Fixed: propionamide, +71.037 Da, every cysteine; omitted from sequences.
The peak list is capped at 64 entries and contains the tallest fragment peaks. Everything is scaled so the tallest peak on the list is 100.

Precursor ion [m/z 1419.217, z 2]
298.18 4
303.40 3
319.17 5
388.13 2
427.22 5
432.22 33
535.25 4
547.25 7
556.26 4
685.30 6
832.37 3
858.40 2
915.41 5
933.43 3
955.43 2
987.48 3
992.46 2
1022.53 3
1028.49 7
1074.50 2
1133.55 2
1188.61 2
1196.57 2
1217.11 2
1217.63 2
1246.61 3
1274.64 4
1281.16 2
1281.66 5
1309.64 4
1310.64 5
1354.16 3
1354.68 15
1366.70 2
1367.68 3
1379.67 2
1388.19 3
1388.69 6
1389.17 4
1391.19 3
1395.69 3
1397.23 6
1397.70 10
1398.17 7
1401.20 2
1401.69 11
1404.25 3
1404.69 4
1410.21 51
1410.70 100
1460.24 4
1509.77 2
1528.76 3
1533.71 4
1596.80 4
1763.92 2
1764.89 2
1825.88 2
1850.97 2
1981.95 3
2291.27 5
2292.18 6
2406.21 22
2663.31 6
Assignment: no peptide assigned
Observed mass: 2836.419 Da

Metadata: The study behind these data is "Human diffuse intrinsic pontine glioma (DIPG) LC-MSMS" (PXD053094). Origin (species): Homo sapiens. The protein sample was treated with trypsin for digestion. MS2 spectra: HCD, acquired on Q Exactive HF.